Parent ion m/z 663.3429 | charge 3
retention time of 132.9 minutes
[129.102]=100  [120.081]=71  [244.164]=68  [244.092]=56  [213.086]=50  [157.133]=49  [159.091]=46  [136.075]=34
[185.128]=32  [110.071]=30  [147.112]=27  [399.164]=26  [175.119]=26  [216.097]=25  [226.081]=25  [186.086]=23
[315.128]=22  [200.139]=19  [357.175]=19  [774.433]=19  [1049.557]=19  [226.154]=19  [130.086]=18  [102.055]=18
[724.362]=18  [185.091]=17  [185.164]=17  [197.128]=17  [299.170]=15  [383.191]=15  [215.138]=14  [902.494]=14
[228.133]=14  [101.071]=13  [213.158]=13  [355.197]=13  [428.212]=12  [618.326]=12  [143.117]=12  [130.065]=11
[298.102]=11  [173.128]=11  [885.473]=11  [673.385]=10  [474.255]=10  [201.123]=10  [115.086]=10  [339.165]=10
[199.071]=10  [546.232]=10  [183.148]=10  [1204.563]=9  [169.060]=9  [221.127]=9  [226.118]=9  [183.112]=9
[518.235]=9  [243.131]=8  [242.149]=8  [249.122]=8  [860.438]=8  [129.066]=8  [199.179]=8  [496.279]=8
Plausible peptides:
- LANELPDWFQTAKTEPK | 0.99
Mods: none; Elemental formula: C91H138N22O28; Cleavages seen: 12 of 16; Taxon: Homo sapiens; Neutral mass: 1987.007 Da
Ions assigned: 101.071 immonium Q, 102.055 immonium E, 120.081 immonium F, 129.102 y1-H2O, 130.086 y1-NH3, 147.112 y1, 157.133 a2, 159.091 immonium W, 185.128 b2, 226.154 y2-H2O, 244.164 y2, 299.170 b3, 315.128 int ANE, 339.165 int NEL-H2O, 355.197 y3-H2O, 357.175 int NEL, 399.164 int PDW, 428.212 b4, 474.255 y4, 546.232 int PDWF, 618.326 y10²⁺, 673.385 y6, 724.362 y12²⁺, 774.433 y7, 885.473 y8-NH3, 902.494 y8, 1049.557 y9

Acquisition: The sample is from Homo sapiens. Recorded for this sample: strain: HUVEC (primary human umbilical vein endothelial cells); material: endothelial cells; treatment: interleukin 1-beta; extract: cytoplasmic fraction; method: Q Exactive, data-dependent acquisition, label-free. Protein digestion was performed with trypsin. The fragments were produced by HCD.